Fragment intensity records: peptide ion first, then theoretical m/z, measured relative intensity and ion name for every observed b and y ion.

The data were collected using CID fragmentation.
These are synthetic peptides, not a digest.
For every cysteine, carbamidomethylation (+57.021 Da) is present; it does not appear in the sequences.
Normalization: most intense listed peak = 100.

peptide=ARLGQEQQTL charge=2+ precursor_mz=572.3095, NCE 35
228.146 11 b2
233.150 17 y2
341.230 5 b3
361.208 6 y3
392.209 3 b7^2
398.251 3 b4
456.238 11 b8^2
489.267 32 y4
506.762 100 b9^2
526.310 17 b5
618.309 3 y5
655.352 20 b6
746.368 1 y6
783.411 34 b7
803.389 2 y7
911.469 42 b8
916.473 18 y8
1012.517 2 b9

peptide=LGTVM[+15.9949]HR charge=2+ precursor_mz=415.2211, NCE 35
171.113 8 b2
175.119 12 y1
272.160 10 b3
279.644 7 y4^2
312.178 25 y2
330.168 85 y5^2
358.679 100 y6^2
371.229 3 b4
459.213 47 y3
518.264 3 b5
558.282 32 y4
655.323 9 b6
659.329 19 y5
716.351 18 y6

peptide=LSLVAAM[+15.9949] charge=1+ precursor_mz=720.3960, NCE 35
237.090 12 y2
308.127 4 y3
314.207 3 b3
407.196 39 y4
413.276 1 b4
484.313 54 b5
520.280 67 y5
555.350 100 b6
607.312 10 y6

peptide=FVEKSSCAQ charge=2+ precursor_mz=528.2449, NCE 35
218.114 11 y2
247.144 35 b2
376.187 10 b3
378.144 8 y3
405.177 1 y7^2
419.692 1 b7^2
454.711 3 y8^2
455.210 7 b8^2
465.176 8 y4
504.282 9 b4
552.208 11 y5
591.314 6 b5
678.346 7 b6
680.303 18 y6
809.346 100 y7
838.376 19 b7
908.414 5 y8
909.413 49 b8

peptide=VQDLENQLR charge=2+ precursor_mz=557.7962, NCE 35
175.119 4 y1
228.134 22 b2
288.203 8 y2
343.161 15 b3
416.262 5 y3
456.245 7 b4
508.262 14 y8^2
530.305 20 y4
585.288 5 b5
659.347 29 y5
699.331 2 b6
772.431 18 y6
827.389 4 b7
887.458 100 y7
940.473 5 b8

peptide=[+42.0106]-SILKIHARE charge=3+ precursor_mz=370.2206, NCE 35
242.660 3 b4^2
243.134 3 b2
256.632 4 y4^2
313.174 4 y5^2
356.218 11 b3
375.199 5 y3
377.222 22 y6^2
433.764 100 y7^2
481.301 1 b8^2
490.306 73 y8^2
512.258 8 y4
597.397 2 b5
625.342 8 y5

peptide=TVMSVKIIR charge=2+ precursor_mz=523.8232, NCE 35
175.119 6 y1
201.123 13 b2
288.203 5 y2
314.729 2 y5^2
332.164 2 b3
358.245 9 y6^2
401.287 18 y3
419.196 3 b4
423.765 100 y7^2
436.767 1 b8^2
473.299 11 y8^2
529.382 19 y4
628.450 14 y5
646.359 1 b6
715.482 34 y6
759.443 3 b7
846.523 51 y7
872.527 4 b8

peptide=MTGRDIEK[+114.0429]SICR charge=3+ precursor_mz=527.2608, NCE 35
175.119 4 y1
233.095 8 b2
281.126 1 b5^2
335.150 18 y2
389.205 32 y5^2
402.189 4 b7^2
446.218 6 b4
448.234 29 y3
453.727 7 y6^2
510.269 53 y7^2
535.266 54 y4
561.245 25 b5
566.774 16 b9^2
567.782 2 y8^2
623.316 7 b10^2
645.833 3 y9^2
674.329 80 b6
703.332 4 b11^2
724.867 100 y11^2
777.404 13 y5
803.372 23 b7
906.446 4 y6

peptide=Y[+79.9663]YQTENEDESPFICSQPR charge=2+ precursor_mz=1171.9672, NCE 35
400.230 3 y3
407.100 3 b2
487.262 8 y4
535.159 6 b3
636.207 5 b4
647.293 61 y5
760.377 23 y6
765.249 6 b5
854.368 2 y14^2
879.292 6 b6
904.891 1 y15^2
907.445 6 y7
968.921 6 y16^2
1004.498 100 y8
1008.335 15 b7
1050.452 1 y17^2
1091.530 60 y9
1123.362 29 b8
1220.573 20 y10
1252.404 18 b9
1335.600 27 y11
1339.436 23 b10
1436.489 3 b11
1464.642 8 y12
1578.685 23 y13
1583.557 8 b12
1696.641 30 b13
1707.728 4 y14
1808.776 8 y15
1856.672 5 b14

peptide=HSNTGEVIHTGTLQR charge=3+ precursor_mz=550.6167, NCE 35
175.119 1 y1
225.098 4 b2
363.164 2 b7^2
406.722 20 y7^2
463.264 3 y8^2
488.236 18 b9^2
512.799 11 y9^2
517.309 6 y4
538.760 100 b10^2
567.270 1 b11^2
574.331 21 y5
605.831 2 y11^2
626.253 8 b6
656.354 6 y12^2
675.378 32 y6
713.376 19 y13^2
725.321 12 b7
738.365 4 b14^2
756.892 37 y14^2
812.437 17 y7
838.405 18 b8
925.521 3 y8

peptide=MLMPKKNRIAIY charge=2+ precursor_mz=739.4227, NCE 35
245.132 10 b2
295.165 2 y2
376.172 4 b3
439.266 2 y7^2
500.283 2 b8^2
503.314 8 y8^2
551.840 100 y9^2
556.825 10 b9^2
592.344 33 b10^2
617.360 52 y10^2
635.388 22 y5
648.886 77 b11^2
673.902 8 y11^2
729.415 3 b6
749.430 16 y6
843.458 1 b7
877.525 26 y7
999.559 4 b8
1005.620 5 y8
1102.673 64 y9
1112.643 1 b9
1183.680 3 b10
1233.714 6 y10

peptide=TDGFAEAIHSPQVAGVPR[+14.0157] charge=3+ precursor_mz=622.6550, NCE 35
189.135 2 y1
217.082 8 b2
274.103 9 b3
286.187 7 y2
306.695 1 y6^2
385.256 7 y3
419.251 10 y8^2
421.172 12 b4
442.277 100 y4
462.767 10 y9^2
471.719 1 b9^2
492.209 9 b5
513.314 69 y5
515.235 3 b10^2
531.296 36 y10^2
563.762 4 b11^2
587.838 25 y11^2
612.383 24 y6
627.791 7 b12^2
677.325 63 b13^2
687.878 60 y13^2
692.289 8 b7
712.844 93 b14^2
723.397 74 y14^2
740.441 5 y7
741.355 8 b15^2
790.889 3 b16^2
796.931 18 y15^2
805.373 8 b8
825.442 47 y16^2
837.494 7 y8
839.415 1 b17^2
882.955 4 y17^2
924.526 6 y9
942.432 5 b9
1029.464 4 b10
1061.585 2 y10
1254.575 1 b12